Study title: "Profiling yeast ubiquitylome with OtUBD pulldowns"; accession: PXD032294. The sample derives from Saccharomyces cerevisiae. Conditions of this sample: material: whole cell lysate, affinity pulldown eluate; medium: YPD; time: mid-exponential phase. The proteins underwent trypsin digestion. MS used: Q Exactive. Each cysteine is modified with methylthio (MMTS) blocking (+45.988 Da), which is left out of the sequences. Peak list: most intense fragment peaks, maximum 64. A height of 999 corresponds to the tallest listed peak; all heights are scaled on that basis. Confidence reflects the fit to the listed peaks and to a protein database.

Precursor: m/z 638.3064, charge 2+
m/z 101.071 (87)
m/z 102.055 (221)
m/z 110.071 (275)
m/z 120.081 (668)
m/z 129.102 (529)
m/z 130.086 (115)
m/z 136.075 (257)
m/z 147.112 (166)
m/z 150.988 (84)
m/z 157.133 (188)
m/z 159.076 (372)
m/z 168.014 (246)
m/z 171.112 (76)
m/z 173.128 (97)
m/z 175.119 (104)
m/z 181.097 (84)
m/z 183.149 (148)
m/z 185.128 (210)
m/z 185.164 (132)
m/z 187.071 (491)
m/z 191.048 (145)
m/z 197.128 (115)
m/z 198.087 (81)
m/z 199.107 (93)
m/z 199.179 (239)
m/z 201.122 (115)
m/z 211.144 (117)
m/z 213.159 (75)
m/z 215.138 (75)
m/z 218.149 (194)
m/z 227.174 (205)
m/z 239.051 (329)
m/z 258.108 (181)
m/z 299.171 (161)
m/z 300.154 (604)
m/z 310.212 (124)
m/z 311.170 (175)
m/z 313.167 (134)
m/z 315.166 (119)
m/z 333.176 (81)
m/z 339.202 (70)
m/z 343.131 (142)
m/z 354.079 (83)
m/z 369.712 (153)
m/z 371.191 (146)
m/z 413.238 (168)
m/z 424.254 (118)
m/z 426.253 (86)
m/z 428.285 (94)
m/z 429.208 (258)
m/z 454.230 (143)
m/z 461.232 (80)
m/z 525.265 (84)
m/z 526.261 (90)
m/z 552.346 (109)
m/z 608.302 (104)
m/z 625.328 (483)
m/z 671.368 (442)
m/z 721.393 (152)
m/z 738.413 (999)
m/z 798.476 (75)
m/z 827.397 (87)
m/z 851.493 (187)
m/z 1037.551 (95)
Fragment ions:
168.014: y1 +C
239.051: y2 +A
354.079: y3 +D
187.071: b2 +DA
315.166: b3 +K
429.208: b4 +N
526.261: b5 +P
625.328: b6 +V
313.167: b6++
738.413: b7 +I
369.712: b7++
851.493: b8 +L
426.253: b8++
1037.551: b10 +AD
608.302: b6-NH3
721.393: b7-NH3
159.076: a2
258.108: int. ADA
300.154: int. LAD
310.212: int. PVI
311.170: int. NPV
371.191: int. LADA
413.238: int. ILAD
424.254: int. NPVI
Proposed peptide: DAKNPVILADAC
Confidence: confident, 99%
Chemical formula: C53H90N14O18S2; Precursor error: -1.3 ppm; Explained intensity: 48%; Bond coverage: 10 of 11; Termini: one end was not made by the enzyme